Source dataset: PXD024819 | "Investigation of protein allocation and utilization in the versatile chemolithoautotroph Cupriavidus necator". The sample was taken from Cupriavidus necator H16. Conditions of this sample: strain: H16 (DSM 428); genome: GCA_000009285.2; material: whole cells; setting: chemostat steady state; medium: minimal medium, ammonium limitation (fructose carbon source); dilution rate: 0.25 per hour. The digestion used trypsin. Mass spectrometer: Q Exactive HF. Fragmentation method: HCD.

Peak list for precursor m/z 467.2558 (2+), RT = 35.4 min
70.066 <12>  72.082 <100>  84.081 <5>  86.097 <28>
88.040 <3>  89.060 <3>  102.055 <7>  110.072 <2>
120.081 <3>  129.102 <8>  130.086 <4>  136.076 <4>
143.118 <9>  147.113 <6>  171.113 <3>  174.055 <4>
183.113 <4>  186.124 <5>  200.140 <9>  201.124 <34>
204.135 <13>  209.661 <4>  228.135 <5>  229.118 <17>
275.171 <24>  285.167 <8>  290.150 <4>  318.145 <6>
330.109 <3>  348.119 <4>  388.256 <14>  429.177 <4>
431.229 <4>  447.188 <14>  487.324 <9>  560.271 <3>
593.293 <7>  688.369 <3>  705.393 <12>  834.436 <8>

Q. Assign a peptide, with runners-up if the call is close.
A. {"VEW[Dioxidation]VIAGK": "90%"}

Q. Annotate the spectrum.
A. 72.082 immonium V, 201.124 a2, 86.097 immonium L/I, 275.171 y3, 229.118 b2, 447.188 b3, 388.256 y4, 204.135 y2, 705.393 y6, 487.324 y5, 129.102 y1-18, 834.436 y7, 102.055 immonium E, 147.113 y1, 318.145 int W[Dioxidation]V, 186.124 y2-18, 84.081 immonium K-17, 130.086 y1-17, 429.177 b3-18, 431.229 int W[Dioxidation]VI, 290.150 int W[Dioxidation]V-28, 348.119 int EW[Dioxidation], 330.109 int EW[Dioxidation]-18, 688.369 y6-17, 560.271 int EW[Dioxidation]VI

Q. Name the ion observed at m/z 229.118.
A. At m/z 229.118: b2, corresponding to the first 2 residues (VE), charge 1+.

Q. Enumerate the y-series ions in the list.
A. y1, y2, y3, y4, y5, y6 and y7.

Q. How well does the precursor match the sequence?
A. The mass error is +0.3 ppm, as the calculated m/z is 467.2556.

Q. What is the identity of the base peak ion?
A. That's immonium V at m/z 72.082, in other words the immonium ion of valine.